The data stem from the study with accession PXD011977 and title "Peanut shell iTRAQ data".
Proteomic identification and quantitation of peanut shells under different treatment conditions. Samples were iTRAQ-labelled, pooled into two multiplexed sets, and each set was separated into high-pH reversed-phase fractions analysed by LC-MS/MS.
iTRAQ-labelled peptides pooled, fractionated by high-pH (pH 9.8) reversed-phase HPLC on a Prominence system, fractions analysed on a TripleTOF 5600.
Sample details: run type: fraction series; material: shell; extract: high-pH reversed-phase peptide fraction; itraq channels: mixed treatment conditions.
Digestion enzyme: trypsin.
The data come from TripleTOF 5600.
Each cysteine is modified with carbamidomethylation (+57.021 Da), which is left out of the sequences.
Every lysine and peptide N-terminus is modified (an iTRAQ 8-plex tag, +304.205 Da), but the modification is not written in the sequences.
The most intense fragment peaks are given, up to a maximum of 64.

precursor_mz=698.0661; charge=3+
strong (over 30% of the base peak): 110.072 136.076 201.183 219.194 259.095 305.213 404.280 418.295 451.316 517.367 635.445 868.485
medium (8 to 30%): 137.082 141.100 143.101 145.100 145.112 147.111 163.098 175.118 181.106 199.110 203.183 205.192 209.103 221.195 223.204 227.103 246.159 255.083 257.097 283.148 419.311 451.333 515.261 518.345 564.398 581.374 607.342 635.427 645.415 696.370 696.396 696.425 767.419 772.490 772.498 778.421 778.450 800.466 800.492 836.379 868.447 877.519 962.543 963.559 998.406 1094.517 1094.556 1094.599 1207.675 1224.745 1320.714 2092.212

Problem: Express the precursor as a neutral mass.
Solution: 2091.176 Da, i.e. (m/z − 1.00728) × 3.

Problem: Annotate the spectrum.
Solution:
- y1 +K, 451.316
- y2 +L, 564.398
- y3 +A, 635.445
- y4 +H, 772.498
- y8, 1224.745
- b1 +I, 418.295
- b3 +YD, 696.396
- b4 +A, 767.419
- b5 +T, 868.485
- b7 +PE, 1094.556
- b8 +I, 1207.675
- b9 +L, 1320.714
- p, 2092.212
- immonium H, 110.072
- immonium Y, 136.076
- intact tag, 305.213

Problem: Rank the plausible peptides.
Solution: IYDATPEILHALK [99%]

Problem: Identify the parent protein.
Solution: glucan endo-1,3-beta-D-glucosidase (Ahy_B04g073136, A0A444ZPN3), residues 58 to 70; the same sequence is also encoded elsewhere (other genes: 1).